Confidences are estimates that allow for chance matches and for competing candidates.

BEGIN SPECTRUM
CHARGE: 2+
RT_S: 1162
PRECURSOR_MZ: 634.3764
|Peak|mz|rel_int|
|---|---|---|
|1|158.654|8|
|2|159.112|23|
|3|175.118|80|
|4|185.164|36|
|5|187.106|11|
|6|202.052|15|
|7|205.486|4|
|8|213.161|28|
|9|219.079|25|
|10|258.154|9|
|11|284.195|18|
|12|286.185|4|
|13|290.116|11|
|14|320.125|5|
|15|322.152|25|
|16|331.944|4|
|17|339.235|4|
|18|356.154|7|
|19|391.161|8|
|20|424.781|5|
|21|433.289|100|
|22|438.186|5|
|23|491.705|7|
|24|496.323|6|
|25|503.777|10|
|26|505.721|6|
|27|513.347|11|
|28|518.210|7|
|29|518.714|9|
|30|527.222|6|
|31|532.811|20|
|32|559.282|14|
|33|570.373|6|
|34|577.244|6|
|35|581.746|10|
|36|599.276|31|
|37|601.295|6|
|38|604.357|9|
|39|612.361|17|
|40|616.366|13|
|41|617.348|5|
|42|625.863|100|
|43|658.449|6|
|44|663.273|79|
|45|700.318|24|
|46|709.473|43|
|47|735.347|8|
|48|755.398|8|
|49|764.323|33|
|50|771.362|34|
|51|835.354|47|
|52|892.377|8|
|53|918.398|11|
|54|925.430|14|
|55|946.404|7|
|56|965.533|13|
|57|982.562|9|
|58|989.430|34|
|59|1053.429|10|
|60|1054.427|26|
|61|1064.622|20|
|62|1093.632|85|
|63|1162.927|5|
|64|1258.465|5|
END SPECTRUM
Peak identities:
159.112	a2
175.118	y1
187.106	b2
286.185	y2-NH3
339.235	internal-PIK
424.781	y7-NH3^2
433.289	y7^2
496.323	y4-NH3
513.347	y4
532.811	y9-NH3^2
559.282	b5
625.863	precursor-NH3^2
709.473	y6
755.398	b7
965.533	b9
1064.622	y9-NH3
1093.632	b10
Possible identities:
1. SVTDRPVPIKR: almost certain
Theoretical neutral mass: 1266.7408 Da
Share of listed intensity explained: 43%
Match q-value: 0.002
Neutral mass: 1266.738 Da
Order not shown by the fragments: S1-V2, T3-D4, P6-V7, P8-I9

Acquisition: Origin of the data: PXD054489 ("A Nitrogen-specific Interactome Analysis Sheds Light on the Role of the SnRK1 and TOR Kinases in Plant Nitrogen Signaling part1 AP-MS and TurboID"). In terms of species, the sample is from Arabidopsis thaliana. Sample conditions: strain: PSB-D cell culture; material: cell suspension culture cells. Proteolysis was carried out with trypsin. Data acquired on Q Exactive.